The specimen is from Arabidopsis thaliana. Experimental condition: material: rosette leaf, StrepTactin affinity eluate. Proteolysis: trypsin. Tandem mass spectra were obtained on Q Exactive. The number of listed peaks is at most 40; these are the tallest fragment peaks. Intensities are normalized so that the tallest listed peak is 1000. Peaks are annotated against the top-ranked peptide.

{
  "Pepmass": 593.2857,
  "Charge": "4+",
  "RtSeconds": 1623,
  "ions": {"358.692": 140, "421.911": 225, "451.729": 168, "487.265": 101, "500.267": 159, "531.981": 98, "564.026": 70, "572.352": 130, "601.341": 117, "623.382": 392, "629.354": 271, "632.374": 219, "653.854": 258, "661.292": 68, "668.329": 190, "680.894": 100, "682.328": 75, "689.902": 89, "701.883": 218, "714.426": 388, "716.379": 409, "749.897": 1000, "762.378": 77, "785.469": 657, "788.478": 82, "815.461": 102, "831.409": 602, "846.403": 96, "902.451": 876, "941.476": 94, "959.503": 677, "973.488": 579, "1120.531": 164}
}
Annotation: 358.692: y6^2, 451.729: y8^2, 629.354: y5, 668.329: y12^2, 716.379: y6, 762.378: b7, 831.409: y7, 846.403: b8-NH3, 902.451: y8, 973.488: y9
Top hit: ASSQKPYTDGTNFAADSGFHLR
How sure: high, 90%
PTMs: none
Elemental formula: C103H152N30O35
Theoretical neutral mass: 2369.1036 Da
Share of listed intensity explained: 38%